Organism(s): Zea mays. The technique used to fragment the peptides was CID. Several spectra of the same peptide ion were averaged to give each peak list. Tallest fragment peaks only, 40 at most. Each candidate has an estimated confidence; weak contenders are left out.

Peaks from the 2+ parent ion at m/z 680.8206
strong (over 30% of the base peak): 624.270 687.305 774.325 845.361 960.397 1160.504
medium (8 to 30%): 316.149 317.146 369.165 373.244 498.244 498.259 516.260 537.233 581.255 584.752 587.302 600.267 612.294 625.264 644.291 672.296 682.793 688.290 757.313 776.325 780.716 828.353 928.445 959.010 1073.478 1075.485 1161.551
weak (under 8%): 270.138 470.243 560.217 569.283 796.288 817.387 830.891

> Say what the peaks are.
600.267: y5+ | 687.305: y6+ +S | 774.325: y7+ +S | 845.361: y8+ +A | 960.397: y9+ +D | 1073.478: y10+ +L | 537.233: y10++ | 1160.504: y11+ +S | 624.270: y12++ +S | 516.260: b5+ | 587.302: b6+ +A | 757.313: y7-NH3+ | 828.353: y8-NH3+ | 270.138: b3-H2O+ | 498.259: b5-H2O+ | 569.283: b6-H2O+ | 672.296: precursor-NH3++ | 316.149: int. SLD

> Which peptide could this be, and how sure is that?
{"LSSLDASSNDSHK": "99%"}

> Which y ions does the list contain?
y5, y6, y7, y8, y9, y10, y11 and y12.

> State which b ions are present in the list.
b5 and b6.